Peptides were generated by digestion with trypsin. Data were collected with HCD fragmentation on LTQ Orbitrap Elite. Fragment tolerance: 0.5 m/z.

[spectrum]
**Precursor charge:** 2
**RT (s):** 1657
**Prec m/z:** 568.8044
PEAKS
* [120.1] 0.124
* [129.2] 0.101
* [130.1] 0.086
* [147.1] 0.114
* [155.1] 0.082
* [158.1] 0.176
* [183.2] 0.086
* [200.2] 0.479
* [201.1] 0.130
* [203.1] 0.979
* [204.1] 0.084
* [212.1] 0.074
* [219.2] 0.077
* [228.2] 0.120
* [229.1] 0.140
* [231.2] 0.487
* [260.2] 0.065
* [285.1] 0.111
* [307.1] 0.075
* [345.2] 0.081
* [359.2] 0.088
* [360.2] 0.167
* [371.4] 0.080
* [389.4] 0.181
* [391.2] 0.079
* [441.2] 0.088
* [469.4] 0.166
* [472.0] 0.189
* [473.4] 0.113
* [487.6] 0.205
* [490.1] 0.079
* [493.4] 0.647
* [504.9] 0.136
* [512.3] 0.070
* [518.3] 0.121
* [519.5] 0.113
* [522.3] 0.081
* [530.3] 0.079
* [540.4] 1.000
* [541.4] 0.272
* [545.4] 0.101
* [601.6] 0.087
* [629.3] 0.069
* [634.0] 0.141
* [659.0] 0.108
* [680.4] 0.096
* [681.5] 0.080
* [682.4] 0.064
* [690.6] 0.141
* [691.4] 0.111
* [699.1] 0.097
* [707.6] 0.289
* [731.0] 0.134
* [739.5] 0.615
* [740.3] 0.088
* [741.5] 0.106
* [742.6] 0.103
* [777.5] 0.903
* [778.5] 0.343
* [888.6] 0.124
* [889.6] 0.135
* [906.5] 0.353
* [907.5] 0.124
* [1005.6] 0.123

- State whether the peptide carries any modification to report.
  Modifications to report: none.

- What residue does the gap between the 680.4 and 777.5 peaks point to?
  Taking the difference yields 97.1, in agreement with proline (P), residue mass 97.1.

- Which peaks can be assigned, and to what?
  147.1 is y1+ +K, 260.2 is y2+ +I, 359.2 is y3+ +V, 522.3 is y4+ +Y, 680.4 is y6+ +GT, 777.5 is y7+ +P, 389.4 is y7++, 906.5 is y8+ +E, 1005.6 is y9+ +V, 231.2 is b2+ +MV, 360.2 is b3+ +E, 129.2 is y1-H2O+, 203.1 is a2+, 778.5 is y7+ isotope, 907.5 is y8+ isotope

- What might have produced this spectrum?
  1. MVEPGTYVIK - 99%

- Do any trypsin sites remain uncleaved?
  Zero missed sites.